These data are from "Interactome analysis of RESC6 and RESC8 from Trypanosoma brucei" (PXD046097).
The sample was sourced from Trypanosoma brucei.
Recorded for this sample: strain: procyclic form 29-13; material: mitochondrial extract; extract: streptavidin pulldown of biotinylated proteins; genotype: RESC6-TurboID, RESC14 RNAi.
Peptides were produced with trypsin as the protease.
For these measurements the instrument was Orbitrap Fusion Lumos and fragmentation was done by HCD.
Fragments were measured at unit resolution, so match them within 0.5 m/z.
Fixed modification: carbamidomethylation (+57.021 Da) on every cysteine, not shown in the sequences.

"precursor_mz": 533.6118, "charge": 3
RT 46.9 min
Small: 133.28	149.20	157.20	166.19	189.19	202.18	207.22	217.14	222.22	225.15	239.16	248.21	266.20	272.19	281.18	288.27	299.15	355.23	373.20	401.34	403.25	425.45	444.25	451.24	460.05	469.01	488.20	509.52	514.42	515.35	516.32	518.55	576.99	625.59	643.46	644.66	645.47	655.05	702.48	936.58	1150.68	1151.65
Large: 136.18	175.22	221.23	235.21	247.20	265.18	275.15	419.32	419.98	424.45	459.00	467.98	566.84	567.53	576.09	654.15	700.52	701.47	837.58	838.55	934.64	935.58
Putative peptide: EYGVDTPHGELLLR
Certainty: 99%
Modifications: none
Molecular formula: C71H111N19O23
Theoretical neutral mass: 1597.8100 Da
Precursor mass error: +2.2 ppm
Share of listed intensity explained: 56%
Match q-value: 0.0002
From protein: GTP binding protein, putative (28H13.470, Q586V0)
Position in protein: 262-275
Neutral mass: 1597.814 Da
Stretches of unproven order: E1-Y2
Identified fragments: 467.98 -> y8 2+ | 700.52 -> y6 | 419.32 -> y7 2+ | 934.64 -> y8 | 265.18 -> a2 | 136.18 -> imm(Y) | 654.15 -> y12 2+ | 576.09 -> y10 2+ | 837.58 -> y7 | 935.58 -> y8 13C | 701.47 -> y6 13C | 275.15 -> b2-H2O | 175.22 -> y1 | 566.84 -> y10-H2O 2+ | 838.55 -> y7 13C | 157.20 -> y1-H2O | 518.55 -> y9 2+ | 514.42 -> y4 | 509.52 -> y9-H2O 2+ | 643.46 -> y5 | 625.59 -> y11 2+ | 401.34 -> y3 | 1150.68 -> y10 | 288.27 -> y2 | 1151.65 -> y10 13C